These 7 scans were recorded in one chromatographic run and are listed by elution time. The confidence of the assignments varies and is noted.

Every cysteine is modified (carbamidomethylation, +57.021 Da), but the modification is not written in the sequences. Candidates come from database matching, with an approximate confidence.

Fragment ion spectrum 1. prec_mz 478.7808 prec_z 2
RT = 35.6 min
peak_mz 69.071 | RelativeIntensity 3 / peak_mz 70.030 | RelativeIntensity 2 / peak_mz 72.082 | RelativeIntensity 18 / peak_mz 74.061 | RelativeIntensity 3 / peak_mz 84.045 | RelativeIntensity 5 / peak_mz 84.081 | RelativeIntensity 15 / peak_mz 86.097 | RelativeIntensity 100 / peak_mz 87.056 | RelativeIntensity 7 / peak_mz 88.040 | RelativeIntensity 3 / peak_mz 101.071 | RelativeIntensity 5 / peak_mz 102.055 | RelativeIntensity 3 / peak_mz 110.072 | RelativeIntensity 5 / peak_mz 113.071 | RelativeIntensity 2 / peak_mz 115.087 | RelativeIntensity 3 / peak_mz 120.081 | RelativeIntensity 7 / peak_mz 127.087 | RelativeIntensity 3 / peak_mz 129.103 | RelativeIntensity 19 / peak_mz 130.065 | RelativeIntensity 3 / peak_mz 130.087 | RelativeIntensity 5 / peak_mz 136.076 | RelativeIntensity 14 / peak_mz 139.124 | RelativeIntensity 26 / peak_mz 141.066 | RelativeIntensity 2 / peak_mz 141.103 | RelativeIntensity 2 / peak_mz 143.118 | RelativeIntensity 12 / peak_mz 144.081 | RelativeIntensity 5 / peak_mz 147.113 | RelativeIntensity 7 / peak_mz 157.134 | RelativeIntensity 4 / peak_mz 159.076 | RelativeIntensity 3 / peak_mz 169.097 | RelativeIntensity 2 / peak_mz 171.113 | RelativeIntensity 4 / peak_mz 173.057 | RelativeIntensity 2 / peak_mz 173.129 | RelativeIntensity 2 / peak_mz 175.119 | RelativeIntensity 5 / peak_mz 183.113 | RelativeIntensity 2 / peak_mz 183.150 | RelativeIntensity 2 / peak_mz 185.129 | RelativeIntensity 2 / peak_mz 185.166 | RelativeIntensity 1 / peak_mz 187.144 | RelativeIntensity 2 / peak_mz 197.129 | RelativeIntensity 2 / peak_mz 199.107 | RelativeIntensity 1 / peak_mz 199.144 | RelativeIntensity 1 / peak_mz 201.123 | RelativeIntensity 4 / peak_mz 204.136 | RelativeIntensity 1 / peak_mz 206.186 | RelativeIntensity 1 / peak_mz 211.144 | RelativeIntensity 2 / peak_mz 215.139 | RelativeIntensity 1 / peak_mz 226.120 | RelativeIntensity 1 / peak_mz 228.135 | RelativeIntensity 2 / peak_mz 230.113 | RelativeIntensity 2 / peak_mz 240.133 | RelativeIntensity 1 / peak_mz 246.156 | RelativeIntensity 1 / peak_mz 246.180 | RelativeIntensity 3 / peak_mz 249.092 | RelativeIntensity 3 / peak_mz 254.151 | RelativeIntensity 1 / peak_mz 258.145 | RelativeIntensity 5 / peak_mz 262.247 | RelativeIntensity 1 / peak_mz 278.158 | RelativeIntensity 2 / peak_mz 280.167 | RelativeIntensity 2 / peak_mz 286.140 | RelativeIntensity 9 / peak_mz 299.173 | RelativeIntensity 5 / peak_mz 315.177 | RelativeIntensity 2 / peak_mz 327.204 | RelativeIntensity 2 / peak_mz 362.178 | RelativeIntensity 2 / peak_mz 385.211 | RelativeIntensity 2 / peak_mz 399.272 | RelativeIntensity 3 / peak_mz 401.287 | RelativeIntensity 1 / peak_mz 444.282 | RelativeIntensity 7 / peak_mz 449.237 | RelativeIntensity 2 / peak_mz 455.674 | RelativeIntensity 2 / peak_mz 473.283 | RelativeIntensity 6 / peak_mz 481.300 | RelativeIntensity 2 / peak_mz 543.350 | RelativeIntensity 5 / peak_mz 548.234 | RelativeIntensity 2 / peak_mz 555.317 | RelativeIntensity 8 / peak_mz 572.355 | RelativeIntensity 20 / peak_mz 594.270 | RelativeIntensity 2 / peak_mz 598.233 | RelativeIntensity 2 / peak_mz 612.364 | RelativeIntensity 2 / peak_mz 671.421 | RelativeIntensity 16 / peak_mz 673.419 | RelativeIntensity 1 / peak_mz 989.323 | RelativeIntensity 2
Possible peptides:
  DGLVVQVAR, 99%
Taxon: Candida albicans
Labelled peaks:
* 72.082 = imm. V
* 84.045 = imm. Q-NH3
* 86.097 = imm. L/I
* 88.040 = a1
* 101.071 = imm. Q
* 143.118 = internal-GL-CO
* 171.113 = internal-GL
* 173.057 = b2
* 175.119 = y1
* 199.144 = internal-VV
* 228.135 = internal-VQ
* 246.156 = y2
* 258.145 = a3
* 286.140 = b3
* 299.173 = internal-QVA
* 327.204 = internal-VVQ
* 385.211 = b4
* 473.283 = y4
* 555.317 = y5-NH3
* 572.355 = y5
* 671.421 = y6

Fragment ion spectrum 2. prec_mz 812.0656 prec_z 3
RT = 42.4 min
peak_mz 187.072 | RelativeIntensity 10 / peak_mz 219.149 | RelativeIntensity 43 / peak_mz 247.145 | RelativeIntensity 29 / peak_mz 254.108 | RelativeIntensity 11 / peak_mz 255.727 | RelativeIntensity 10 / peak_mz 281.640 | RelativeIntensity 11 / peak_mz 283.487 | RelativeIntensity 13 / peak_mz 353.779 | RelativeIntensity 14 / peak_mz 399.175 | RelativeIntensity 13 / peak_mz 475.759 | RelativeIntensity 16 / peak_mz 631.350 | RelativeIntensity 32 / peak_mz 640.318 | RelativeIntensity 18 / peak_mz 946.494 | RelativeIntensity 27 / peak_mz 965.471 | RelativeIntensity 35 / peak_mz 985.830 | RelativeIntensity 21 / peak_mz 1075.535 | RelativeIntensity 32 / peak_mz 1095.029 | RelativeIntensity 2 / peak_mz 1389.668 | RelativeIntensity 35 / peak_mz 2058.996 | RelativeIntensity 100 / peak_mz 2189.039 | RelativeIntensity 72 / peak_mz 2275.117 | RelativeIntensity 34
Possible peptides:
  VFEEGNAVAKDAQESLDARQEK, 90%
Taxon: Candida albicans
Labelled peaks:
* 187.072 = internal-EG
* 219.149 = a2
* 247.145 = b2
* 631.350 = y5
* 946.494 = y8
* 1075.535 = y9
* 1389.668 = y12
* 2058.996 = y19

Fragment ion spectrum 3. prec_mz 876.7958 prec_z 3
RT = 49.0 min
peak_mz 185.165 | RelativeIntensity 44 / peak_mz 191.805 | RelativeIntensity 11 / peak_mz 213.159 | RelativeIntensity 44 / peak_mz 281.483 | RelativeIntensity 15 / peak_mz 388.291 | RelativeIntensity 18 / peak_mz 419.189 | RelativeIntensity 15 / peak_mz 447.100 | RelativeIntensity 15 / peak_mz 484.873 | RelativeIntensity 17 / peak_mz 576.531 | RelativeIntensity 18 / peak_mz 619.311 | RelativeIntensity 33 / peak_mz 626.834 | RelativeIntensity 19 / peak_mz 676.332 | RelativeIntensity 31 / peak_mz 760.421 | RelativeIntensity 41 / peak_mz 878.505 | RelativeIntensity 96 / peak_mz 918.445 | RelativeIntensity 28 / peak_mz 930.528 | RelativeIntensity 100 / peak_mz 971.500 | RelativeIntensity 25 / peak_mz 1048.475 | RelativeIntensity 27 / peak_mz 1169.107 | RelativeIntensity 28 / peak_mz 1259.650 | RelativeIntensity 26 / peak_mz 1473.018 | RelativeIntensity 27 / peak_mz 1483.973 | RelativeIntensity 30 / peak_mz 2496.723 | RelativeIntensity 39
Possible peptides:
  VLADGIQKTQDTVDDVGIGAEDIKK, 60%
Labelled peaks:
* 185.165 = a2
* 213.159 = b2
* 388.291 = y3
* 626.834 = b12-H2O²⁺
* 760.421 = y7
* 930.528 = y9
* 1259.650 = y12

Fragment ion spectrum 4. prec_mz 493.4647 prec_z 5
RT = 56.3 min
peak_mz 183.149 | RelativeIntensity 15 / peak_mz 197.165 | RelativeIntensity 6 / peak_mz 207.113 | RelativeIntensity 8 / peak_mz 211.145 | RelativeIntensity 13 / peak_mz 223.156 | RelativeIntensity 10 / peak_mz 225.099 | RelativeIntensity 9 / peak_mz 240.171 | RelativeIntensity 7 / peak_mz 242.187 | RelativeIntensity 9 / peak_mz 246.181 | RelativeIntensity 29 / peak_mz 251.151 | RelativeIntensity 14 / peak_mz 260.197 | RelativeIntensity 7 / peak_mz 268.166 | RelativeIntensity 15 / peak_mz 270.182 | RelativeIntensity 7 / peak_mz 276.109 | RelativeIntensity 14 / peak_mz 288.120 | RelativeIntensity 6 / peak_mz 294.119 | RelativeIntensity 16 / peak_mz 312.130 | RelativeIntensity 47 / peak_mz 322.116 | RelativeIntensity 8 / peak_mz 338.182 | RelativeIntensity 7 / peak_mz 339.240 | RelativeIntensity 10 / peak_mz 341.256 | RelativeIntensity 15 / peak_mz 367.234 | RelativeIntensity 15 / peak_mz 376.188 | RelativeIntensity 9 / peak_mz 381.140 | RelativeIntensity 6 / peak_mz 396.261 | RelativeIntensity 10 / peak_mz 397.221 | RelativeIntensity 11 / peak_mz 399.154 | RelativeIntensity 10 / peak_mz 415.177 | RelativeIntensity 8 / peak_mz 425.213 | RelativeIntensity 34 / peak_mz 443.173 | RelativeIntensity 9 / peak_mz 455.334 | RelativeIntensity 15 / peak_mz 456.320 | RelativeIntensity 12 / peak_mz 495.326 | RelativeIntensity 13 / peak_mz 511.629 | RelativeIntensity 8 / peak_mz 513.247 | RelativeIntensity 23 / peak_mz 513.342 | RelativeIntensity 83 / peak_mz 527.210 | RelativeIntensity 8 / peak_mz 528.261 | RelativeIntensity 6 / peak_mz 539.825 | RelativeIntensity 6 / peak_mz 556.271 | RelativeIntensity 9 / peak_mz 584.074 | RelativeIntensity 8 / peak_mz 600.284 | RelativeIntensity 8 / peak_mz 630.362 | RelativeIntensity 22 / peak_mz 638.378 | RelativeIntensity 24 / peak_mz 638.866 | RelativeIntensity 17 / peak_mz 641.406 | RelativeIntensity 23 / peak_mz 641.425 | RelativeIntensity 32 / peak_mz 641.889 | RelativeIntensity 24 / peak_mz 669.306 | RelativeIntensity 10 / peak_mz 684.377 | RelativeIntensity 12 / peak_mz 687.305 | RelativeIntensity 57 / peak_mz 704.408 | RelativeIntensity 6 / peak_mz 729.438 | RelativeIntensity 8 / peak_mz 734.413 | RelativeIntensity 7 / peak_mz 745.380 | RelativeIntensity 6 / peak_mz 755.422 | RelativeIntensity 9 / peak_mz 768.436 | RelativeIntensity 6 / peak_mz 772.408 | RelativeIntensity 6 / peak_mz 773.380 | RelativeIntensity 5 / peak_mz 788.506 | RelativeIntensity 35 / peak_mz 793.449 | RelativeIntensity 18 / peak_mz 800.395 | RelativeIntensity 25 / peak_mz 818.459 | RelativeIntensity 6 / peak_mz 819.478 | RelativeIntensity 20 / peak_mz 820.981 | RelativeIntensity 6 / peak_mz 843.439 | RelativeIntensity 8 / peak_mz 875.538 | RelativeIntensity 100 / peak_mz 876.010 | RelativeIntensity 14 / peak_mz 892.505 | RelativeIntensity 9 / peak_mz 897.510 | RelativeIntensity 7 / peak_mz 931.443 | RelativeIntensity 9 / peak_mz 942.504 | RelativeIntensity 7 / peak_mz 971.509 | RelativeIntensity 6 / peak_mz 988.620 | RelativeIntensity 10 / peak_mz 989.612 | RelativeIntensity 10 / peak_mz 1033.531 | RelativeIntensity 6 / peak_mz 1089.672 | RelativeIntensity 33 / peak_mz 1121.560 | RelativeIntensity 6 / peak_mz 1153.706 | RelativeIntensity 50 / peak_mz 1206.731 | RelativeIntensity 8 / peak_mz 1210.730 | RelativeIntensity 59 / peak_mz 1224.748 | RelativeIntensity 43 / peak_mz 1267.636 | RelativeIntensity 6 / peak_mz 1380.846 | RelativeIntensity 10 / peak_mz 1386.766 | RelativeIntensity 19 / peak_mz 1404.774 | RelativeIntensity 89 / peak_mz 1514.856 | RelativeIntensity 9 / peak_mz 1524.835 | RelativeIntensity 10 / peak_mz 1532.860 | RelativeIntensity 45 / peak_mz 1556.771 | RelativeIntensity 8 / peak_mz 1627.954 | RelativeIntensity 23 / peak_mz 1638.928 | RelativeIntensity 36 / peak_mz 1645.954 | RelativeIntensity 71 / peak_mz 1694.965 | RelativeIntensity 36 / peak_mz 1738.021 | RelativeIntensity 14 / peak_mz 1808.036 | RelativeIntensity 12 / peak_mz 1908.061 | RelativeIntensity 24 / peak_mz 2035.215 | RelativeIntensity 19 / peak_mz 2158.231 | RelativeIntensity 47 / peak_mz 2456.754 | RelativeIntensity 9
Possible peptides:
  MSSHIFDLKEGETLSFKGPIVK, 99%
Taxon: Candida albicans
Labelled peaks:
* 246.181 = y2
* 268.166 = internal-GPI
* 288.120 = internal-GET
* 294.119 = internal-SSH-H2O
* 312.130 = internal-SSH
* 338.182 = internal-SHI
* 341.256 = y3-H2O
* 367.234 = internal-GPIV
* 376.188 = internal-IFD
* 396.261 = internal-KGPI
* 415.177 = a4
* 425.213 = internal-SSHI
* 443.173 = b4
* 456.320 = y4
* 511.629 = y14³⁺
* 513.247 = internal-HIFD
* 513.342 = y5
* 638.378 = y12²⁺
* 788.506 = y7
* 875.538 = y8
* 931.443 = b8
* 988.620 = y9
* 1089.672 = y10
* 1386.766 = y13-H2O
* 1404.774 = y13
* 1514.856 = y14-H2O
* 1532.860 = y14
* 1627.954 = y15-H2O
* 1645.954 = y15
* 1908.061 = y17

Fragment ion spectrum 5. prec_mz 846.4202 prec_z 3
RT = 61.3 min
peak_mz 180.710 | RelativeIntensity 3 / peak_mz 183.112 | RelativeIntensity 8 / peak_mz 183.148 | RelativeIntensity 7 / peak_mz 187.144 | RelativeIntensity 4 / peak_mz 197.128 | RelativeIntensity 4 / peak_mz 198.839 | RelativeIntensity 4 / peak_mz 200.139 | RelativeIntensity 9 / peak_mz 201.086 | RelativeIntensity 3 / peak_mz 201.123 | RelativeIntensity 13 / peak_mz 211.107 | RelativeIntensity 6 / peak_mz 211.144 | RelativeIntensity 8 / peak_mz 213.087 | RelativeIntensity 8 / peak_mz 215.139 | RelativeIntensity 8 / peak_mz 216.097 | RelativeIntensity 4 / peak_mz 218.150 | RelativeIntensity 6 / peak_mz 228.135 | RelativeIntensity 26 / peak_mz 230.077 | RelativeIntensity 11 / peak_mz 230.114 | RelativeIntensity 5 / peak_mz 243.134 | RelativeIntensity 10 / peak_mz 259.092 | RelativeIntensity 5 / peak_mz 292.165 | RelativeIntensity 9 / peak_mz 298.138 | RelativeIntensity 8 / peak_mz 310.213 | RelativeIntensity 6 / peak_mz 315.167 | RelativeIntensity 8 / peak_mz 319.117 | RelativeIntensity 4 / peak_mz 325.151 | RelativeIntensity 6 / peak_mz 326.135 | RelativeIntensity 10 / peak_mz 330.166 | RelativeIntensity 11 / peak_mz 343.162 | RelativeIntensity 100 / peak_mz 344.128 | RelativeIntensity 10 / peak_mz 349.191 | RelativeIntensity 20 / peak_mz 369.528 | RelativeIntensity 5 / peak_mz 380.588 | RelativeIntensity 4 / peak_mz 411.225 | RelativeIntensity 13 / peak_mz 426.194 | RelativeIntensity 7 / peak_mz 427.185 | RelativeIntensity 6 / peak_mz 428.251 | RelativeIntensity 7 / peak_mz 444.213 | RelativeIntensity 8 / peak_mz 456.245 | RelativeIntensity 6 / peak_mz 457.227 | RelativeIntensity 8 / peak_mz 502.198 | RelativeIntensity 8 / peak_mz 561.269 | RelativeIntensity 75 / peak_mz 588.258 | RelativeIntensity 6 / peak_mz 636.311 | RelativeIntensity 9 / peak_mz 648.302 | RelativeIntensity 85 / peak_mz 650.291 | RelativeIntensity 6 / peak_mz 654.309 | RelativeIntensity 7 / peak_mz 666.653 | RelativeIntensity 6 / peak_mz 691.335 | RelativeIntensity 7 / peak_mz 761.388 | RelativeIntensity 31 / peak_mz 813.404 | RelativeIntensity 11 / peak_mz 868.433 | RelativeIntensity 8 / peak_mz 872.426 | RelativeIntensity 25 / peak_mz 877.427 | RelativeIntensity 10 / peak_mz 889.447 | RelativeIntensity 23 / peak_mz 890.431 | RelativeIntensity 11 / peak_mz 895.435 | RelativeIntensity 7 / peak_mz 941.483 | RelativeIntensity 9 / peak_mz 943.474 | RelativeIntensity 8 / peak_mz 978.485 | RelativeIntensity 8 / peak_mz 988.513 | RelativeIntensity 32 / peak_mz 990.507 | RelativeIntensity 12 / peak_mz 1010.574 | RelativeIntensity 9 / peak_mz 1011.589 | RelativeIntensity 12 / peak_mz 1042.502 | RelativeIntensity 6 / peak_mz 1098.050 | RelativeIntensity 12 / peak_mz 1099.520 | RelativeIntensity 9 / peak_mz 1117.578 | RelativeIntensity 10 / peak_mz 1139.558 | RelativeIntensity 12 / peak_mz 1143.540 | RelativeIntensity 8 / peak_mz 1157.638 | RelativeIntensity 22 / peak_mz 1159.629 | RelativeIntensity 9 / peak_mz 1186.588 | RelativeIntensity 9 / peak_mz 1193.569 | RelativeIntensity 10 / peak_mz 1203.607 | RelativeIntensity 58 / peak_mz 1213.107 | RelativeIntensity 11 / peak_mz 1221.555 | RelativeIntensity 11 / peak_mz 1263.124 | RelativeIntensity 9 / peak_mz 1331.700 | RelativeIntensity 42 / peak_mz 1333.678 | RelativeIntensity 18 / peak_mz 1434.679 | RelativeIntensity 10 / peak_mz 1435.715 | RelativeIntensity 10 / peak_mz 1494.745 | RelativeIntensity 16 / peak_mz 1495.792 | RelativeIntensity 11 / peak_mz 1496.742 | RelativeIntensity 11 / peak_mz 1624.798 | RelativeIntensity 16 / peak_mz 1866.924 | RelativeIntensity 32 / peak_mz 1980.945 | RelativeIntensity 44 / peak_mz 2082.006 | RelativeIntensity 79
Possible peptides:
  INDITDLEEYKSQVQISPDMAK, 99%
Taxon: Candida albicans
Labelled peaks:
* 187.144 = internal-IT-CO
* 197.128 = internal-IT-H2O
* 200.139 = a2
* 201.123 = y2-NH3
* 211.107 = b2-NH3
* 213.087 = internal-PD
* 215.139 = internal-IT
* 216.097 = internal-SQ
* 218.150 = y2
* 228.135 = b2
* 230.077 = internal-ND
* 243.134 = internal-LE
* 259.092 = internal-EE
* 292.165 = internal-YK
* 315.167 = a3
* 325.151 = b3-H2O
* 326.135 = b3-NH3
* 330.166 = internal-DIT
* 343.162 = b3
* 344.128 = internal-PDM
* 349.191 = y3
* 428.251 = a4
* 456.245 = b4
* 561.269 = y5
* 648.302 = y6
* 654.309 = b6-H2O
* 761.388 = y7
* 872.426 = y8-NH3
* 889.447 = y8
* 988.513 = y9
* 1098.050 = y19²⁺
* 1186.588 = y11-NH3
* 1203.607 = y11
* 1331.700 = y12
* 1980.945 = y17
* 2082.006 = y18

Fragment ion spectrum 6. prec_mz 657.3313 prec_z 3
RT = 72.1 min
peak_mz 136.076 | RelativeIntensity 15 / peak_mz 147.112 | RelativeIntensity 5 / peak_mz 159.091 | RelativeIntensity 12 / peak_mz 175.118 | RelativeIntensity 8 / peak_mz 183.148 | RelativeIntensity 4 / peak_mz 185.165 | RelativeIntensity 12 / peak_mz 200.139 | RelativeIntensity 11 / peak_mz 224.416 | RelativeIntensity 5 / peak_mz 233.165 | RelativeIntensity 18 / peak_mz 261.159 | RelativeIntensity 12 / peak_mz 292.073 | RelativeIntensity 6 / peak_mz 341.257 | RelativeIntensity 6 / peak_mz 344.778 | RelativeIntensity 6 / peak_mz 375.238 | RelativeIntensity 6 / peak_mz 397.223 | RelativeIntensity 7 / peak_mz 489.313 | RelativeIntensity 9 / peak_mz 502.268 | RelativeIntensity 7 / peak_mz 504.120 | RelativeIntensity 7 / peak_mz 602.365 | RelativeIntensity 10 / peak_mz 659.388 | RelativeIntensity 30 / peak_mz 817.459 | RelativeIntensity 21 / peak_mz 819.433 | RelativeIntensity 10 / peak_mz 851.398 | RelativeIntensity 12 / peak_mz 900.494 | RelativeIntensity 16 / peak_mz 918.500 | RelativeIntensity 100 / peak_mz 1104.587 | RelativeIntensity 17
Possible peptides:
  LFYDNNWVTGTGGGISIR, 90%
Taxon: Candida albicans
Labelled peaks:
* 136.076 = imm. Y
* 159.091 = imm. W
* 175.118 = y1
* 233.165 = a2
* 261.159 = b2
* 375.238 = y3
* 602.365 = y6
* 659.388 = y7
* 817.459 = y9
* 900.494 = y10-H2O
* 918.500 = y10

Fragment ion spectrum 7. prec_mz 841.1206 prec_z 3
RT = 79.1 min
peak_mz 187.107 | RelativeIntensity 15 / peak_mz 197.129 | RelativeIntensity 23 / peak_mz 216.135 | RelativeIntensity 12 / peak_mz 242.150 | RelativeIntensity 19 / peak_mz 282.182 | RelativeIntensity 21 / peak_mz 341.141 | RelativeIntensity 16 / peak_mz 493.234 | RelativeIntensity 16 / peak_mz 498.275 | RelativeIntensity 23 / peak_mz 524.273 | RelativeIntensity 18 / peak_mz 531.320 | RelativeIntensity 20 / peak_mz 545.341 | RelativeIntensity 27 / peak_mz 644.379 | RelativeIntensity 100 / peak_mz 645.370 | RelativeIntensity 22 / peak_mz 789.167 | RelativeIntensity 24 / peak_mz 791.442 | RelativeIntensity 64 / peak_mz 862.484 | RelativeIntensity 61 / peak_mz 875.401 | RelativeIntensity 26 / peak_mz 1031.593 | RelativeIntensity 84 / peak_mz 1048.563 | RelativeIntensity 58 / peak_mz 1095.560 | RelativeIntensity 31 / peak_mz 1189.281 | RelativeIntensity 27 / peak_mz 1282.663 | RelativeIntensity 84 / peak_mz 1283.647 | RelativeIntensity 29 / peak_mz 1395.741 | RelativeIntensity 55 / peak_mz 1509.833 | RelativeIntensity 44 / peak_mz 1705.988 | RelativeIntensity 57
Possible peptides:
  VSLQSNSTPVLLSFWAFPNASKK, 90%
Taxon: Candida albicans
Labelled peaks:
* 187.107 = b2
* 197.129 = internal-PV
* 216.135 = internal-SK
* 242.150 = internal-LQ
* 282.182 = b3-H2O
* 644.379 = y6
* 791.442 = y7
* 862.484 = y8
* 1048.563 = y9
* 1282.663 = y11
* 1395.741 = y12

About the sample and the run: This sample is of Candida albicans origin. Recorded for this sample: strain: T0; genotype: wild type; material: cells; medium: YPD; time: exponential phase (OD 1.0-1.5). Protease: trypsin. Mass spectrometer: Q Exactive.